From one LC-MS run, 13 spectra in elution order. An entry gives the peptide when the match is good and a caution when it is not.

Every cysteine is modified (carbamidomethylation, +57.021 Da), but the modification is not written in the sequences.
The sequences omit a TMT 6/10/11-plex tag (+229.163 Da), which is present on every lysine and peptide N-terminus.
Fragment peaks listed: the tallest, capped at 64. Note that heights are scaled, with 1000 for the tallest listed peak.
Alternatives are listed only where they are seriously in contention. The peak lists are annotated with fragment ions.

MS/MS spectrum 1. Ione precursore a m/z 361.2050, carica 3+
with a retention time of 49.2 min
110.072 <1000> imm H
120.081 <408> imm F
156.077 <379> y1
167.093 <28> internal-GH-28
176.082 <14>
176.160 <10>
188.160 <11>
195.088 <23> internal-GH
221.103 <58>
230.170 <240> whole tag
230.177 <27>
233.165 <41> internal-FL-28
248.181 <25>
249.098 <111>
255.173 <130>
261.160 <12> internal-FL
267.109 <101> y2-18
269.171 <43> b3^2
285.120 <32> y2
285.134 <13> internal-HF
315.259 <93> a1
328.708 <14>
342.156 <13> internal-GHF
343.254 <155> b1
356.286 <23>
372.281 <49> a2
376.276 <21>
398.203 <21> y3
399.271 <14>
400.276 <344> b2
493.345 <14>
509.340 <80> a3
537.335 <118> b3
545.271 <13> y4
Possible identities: {"LGHFLEH": "99%"}
Cleavages seen: 6 of 6
Measured neutral mass: 1080.593 Da
Specificity: one end was not made by the enzyme
Residues whose order the peaks leave open: none

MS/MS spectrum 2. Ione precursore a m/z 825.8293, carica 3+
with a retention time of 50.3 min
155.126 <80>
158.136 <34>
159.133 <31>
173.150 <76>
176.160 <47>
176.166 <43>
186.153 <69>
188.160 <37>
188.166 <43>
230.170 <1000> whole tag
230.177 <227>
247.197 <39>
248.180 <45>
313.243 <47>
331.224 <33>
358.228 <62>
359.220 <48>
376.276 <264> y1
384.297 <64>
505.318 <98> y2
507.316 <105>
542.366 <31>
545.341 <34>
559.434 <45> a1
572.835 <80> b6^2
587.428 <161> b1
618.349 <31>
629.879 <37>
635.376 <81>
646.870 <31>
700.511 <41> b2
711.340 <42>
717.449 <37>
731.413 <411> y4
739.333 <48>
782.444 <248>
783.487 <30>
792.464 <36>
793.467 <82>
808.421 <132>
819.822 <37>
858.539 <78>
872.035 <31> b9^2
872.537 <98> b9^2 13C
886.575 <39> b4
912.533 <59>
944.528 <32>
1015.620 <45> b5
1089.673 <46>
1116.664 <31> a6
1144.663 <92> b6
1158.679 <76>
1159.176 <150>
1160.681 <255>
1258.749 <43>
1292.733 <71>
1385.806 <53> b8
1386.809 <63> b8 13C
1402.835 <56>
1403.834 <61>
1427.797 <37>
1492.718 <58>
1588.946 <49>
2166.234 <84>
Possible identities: {"KIGEEEIQKPEEK with an M+2 precursor": "99%"}
Cleavages seen: 9 of 12
Measured neutral mass: 2474.466 Da (M+2 peak)
Residues whose order the peaks leave open: G3-E4, I7-Q8, P10-E11

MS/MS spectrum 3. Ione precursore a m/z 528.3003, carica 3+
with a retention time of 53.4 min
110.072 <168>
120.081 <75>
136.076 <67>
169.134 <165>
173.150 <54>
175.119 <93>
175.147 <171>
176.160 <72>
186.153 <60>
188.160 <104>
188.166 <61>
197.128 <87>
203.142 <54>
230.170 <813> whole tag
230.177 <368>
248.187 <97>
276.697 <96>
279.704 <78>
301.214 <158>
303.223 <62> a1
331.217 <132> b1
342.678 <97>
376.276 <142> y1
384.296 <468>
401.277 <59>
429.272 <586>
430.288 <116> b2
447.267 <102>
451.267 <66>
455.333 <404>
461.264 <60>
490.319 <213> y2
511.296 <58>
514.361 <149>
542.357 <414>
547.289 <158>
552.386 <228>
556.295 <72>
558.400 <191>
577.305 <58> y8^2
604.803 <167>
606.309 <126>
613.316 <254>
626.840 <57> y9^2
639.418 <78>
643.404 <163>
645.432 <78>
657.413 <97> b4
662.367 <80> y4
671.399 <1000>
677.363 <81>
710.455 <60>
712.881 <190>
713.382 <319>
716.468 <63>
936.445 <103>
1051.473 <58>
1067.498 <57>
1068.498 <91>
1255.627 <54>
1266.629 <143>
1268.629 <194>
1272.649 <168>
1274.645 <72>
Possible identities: {"TVVQLEGDNK + a sodium ion in place of a proton (+21.982 Da) (site open)": "40%", "something unlisted": "60%"}
Measured neutral mass: 1581.879 Da

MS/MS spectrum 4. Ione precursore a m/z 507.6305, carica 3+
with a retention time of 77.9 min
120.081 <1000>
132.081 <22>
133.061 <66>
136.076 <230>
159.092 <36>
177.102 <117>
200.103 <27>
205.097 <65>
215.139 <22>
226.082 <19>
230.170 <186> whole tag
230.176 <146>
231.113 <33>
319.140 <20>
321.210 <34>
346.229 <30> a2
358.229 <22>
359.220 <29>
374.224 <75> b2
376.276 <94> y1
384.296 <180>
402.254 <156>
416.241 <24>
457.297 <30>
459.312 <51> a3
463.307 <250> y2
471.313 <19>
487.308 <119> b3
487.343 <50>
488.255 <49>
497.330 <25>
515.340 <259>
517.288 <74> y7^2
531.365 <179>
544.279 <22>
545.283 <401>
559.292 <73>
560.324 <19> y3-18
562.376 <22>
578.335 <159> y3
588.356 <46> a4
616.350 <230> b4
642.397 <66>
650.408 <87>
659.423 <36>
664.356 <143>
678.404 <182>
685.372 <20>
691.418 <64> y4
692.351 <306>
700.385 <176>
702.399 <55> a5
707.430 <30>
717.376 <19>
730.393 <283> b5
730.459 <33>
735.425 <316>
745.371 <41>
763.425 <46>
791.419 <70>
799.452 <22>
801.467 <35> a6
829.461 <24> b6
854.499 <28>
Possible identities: {"GSLENVLDSK with an M+1 precursor": "99%"}
Cleavages seen: 8 of 9
Measured neutral mass: 1519.870 Da (M+1 peak)
Residues whose order the peaks leave open: G1-S2

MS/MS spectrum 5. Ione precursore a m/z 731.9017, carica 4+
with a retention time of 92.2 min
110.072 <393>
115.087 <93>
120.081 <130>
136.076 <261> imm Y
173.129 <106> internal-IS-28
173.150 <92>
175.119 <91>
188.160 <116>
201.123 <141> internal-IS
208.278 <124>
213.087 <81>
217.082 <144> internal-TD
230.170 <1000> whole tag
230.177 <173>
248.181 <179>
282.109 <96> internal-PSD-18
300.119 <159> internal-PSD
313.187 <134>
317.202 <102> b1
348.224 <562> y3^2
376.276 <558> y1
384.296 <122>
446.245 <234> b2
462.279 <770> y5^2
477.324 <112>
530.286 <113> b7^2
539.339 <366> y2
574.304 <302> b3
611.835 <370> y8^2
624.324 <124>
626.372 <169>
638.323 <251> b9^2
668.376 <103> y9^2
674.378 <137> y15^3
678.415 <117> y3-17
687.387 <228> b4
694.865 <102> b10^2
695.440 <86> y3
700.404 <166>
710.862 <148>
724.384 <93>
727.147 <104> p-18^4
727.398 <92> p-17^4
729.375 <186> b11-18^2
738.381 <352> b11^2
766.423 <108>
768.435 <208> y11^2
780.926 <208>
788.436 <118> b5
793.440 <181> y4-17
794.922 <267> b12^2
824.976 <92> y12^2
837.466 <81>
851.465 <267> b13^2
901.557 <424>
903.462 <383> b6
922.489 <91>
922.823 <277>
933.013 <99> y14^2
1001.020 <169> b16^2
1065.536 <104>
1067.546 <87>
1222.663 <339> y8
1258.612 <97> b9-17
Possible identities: {"SEQLTDRSEISLLPSDIDRYK with an M+1 precursor": "99%"}
Cleavages seen: 16 of 20
Measured neutral mass: 2923.578 Da (M+1 peak)
Residues whose order the peaks leave open: S8-E9, P14-D16, I17-D18

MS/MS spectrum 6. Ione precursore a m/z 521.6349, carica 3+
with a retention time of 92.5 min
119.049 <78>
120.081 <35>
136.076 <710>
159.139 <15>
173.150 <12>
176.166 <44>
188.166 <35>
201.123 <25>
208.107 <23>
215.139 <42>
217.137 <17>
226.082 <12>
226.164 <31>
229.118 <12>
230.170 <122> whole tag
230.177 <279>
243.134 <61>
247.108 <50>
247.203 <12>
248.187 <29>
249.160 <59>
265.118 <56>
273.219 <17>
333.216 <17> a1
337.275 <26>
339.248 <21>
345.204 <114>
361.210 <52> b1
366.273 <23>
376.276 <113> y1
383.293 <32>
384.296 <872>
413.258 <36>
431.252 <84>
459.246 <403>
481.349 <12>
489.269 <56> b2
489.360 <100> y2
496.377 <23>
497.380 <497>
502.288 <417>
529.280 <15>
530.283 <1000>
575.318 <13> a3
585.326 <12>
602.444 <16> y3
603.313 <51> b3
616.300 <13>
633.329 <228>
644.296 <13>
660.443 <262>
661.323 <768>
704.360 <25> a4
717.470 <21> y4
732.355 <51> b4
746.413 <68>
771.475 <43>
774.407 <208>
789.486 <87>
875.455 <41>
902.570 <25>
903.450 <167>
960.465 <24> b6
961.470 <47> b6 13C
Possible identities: {"MQNELDILK with an M+1 precursor": "85%", "something unlisted": "15%"}
Cleavages seen: 8 of 8
Measured neutral mass: 1561.883 Da (M+1 peak)
Residues whose order the peaks leave open: none

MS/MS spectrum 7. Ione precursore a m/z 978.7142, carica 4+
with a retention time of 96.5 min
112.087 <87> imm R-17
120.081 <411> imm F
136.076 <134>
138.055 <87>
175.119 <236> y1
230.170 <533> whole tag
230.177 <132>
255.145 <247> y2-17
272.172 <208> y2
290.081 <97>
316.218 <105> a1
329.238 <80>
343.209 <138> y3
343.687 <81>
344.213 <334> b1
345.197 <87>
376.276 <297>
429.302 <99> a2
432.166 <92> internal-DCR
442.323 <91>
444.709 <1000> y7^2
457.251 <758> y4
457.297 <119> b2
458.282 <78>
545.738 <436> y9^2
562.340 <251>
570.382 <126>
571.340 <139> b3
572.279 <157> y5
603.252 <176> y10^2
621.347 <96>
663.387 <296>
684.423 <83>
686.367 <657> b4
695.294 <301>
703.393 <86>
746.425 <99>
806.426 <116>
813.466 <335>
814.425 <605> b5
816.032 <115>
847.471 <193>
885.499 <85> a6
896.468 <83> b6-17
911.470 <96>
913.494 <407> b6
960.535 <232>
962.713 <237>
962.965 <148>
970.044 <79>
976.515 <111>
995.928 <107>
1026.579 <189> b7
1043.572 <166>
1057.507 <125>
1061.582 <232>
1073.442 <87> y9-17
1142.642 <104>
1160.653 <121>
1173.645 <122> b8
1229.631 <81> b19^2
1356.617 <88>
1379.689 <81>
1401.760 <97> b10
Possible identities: {"NLNDQVLFIDQGNRPLFEDM(ox)TDSDCRDNAPR with an M+1 precursor": "98%"}
Cleavages seen: 18 of 30
Measured neutral mass: 3910.828 Da (M+1 peak)
Residues whose order the peaks leave open: I9-D10, Q11-D19, M20-T21, S23-D24, C25-R26

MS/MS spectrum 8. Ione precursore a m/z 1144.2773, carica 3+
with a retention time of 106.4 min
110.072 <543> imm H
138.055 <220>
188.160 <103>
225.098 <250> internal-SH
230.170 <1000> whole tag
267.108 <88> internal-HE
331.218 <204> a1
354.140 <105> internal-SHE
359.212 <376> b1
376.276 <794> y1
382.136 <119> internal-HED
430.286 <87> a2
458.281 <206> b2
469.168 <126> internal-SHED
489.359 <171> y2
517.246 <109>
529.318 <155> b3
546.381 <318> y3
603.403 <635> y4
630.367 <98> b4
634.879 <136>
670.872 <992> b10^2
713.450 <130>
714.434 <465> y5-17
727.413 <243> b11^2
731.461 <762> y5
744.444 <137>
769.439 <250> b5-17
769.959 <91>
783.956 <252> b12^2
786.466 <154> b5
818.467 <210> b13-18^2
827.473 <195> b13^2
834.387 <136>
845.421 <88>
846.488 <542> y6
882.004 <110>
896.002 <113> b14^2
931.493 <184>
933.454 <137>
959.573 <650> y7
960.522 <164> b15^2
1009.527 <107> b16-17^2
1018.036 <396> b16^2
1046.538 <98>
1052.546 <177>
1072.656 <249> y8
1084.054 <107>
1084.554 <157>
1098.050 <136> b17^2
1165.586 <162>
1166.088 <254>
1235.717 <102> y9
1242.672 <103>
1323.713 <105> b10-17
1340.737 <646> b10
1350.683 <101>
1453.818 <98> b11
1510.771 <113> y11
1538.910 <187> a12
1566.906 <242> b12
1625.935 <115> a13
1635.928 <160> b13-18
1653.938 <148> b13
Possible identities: {"EVATRPLTQDLLSHEDCYILDQGGLK with an M+1 precursor": "99%"}
Cleavages seen: 21 of 25
Measured neutral mass: 3429.810 Da (M+1 peak)
Residues whose order the peaks leave open: P6-D10

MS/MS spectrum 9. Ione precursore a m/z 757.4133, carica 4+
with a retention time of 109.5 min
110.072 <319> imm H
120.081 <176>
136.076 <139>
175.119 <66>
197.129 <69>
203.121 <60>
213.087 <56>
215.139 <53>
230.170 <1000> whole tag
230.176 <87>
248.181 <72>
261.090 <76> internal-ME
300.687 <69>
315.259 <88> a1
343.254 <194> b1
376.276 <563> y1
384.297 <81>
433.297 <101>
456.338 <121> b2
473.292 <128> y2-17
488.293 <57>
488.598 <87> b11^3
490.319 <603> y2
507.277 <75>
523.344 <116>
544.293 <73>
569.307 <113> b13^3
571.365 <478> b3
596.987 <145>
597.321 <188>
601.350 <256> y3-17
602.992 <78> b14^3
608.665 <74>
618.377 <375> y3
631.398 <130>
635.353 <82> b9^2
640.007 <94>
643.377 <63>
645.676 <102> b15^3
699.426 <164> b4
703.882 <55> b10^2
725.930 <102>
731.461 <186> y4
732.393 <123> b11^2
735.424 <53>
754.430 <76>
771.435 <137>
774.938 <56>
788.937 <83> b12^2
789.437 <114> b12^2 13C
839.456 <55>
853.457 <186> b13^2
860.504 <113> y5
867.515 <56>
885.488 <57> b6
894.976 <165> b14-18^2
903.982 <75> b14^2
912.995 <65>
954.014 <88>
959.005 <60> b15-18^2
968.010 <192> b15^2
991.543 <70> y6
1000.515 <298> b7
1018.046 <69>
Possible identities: {"LLDQGEDLRHGLETQVMELQNK with an M+2 precursor": "99%"}
Cleavages seen: 19 of 21
Measured neutral mass: 3025.624 Da (M+2 peak)
Residues whose order the peaks leave open: G5-E6, L8-R9

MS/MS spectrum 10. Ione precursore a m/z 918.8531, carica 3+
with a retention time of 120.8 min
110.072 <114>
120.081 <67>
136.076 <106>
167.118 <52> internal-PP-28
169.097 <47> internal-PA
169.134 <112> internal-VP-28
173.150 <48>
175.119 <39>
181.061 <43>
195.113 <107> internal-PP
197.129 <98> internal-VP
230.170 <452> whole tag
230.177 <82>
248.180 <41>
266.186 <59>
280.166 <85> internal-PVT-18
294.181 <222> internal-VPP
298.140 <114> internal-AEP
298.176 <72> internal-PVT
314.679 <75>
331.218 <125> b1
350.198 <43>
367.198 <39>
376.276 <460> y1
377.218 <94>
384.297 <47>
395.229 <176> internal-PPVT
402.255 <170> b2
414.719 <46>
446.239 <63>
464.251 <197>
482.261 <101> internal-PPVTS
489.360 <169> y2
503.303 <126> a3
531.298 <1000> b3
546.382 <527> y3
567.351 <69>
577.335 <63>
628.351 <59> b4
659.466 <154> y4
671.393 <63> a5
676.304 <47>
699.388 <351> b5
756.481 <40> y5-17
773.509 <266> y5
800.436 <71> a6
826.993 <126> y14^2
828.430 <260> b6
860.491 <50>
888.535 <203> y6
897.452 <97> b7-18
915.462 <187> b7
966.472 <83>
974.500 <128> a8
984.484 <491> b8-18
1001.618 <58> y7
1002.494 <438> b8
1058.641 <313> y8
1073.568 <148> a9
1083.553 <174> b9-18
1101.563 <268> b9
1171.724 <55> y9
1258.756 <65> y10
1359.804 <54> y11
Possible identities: {"TAEPAESSVPPVTSIGIDNLGLK with an M+1 precursor": "99%"}
Cleavages seen: 20 of 22
Measured neutral mass: 2753.537 Da (M+1 peak)
Residues whose order the peaks leave open: P10-V12

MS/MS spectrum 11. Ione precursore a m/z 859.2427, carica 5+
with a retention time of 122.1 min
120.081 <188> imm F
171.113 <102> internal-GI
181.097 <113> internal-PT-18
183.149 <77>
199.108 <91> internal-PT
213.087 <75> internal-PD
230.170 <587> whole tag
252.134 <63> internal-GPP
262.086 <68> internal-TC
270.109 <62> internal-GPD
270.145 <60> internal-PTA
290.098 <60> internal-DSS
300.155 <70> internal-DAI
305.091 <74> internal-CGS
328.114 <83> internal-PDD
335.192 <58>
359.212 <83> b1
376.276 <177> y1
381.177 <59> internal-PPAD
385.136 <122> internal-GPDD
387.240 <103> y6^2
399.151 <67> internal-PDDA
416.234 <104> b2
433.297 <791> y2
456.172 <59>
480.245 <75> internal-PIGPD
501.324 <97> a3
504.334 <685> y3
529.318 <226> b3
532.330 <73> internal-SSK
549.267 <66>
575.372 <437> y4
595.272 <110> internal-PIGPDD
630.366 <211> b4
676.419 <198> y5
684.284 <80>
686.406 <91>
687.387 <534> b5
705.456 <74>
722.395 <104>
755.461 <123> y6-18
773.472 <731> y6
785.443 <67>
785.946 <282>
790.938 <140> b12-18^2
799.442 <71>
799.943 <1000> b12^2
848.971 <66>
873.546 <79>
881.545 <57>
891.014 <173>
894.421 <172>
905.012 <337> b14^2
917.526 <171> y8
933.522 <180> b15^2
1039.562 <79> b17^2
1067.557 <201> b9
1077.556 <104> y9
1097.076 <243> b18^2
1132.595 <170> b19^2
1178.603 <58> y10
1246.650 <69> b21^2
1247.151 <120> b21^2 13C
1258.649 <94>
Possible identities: {"EGITGPPADSSKPIGPDDAIDALSSDFTCGSPTAAGK with an M+2 precursor": "99%"}
Cleavages seen: 22 of 36
Measured neutral mass: 4291.177 Da (M+2 peak)
Residues whose order the peaks leave open: P6-D9, S10-K12, P13-I14, P16-D17, I20-D21, A22-F27, G30-S31

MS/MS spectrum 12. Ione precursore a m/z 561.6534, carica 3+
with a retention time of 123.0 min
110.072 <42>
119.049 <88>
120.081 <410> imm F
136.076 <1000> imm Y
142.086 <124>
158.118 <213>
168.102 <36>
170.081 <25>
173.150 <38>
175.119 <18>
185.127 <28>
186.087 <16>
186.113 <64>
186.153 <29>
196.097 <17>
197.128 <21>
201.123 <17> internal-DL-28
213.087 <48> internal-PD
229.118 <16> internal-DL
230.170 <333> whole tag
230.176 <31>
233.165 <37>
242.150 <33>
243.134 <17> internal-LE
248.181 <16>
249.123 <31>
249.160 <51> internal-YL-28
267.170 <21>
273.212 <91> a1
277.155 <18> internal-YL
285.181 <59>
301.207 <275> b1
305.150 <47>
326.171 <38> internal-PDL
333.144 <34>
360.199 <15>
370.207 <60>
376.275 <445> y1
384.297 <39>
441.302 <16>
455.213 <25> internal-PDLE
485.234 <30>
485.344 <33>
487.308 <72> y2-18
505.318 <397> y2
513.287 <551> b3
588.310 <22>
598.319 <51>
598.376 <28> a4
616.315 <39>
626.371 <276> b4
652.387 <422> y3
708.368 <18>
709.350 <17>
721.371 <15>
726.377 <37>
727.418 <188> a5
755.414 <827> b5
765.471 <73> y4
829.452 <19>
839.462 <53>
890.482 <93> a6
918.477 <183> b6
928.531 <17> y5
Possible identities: {"APDLEYLFEK": "99%"}
Cleavages seen: 8 of 9
Measured neutral mass: 1681.938 Da
Residues whose order the peaks leave open: P2-D3

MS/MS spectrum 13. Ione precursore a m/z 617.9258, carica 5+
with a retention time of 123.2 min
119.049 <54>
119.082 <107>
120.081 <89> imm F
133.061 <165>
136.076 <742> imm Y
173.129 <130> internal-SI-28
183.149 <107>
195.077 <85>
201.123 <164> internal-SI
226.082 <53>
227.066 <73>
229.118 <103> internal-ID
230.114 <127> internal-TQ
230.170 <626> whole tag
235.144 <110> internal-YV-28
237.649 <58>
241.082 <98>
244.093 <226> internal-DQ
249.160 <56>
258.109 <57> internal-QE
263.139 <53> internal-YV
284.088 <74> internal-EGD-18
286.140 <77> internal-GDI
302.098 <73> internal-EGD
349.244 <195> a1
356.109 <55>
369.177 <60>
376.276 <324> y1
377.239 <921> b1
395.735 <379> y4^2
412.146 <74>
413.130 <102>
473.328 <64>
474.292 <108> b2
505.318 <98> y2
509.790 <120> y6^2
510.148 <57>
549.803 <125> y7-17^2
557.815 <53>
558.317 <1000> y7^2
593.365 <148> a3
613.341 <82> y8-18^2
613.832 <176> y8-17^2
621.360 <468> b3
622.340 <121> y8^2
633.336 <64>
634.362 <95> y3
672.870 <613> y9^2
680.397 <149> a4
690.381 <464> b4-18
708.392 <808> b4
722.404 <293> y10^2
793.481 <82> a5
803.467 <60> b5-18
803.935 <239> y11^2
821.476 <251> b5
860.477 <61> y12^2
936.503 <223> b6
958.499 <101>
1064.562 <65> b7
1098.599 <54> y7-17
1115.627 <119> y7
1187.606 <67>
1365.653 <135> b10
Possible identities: {"FPFSIDQEGDIYVTQPLDREEK with an M+1 precursor": "99%"}
Cleavages seen: 18 of 21
Measured neutral mass: 3084.593 Da (M+1 peak)
Residues whose order the peaks leave open: E8-D10, L17-D18

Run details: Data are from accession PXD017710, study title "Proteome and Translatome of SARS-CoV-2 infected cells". Organism of origin: Homo sapiens. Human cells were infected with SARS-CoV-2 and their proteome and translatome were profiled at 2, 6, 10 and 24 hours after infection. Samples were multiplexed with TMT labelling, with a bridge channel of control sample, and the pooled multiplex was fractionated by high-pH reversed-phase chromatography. Recorded for this sample: run type: fraction series; material: cells; fraction: 4. Digestion of the proteins employed trypsin. Setup: Q Exactive HF, HCD.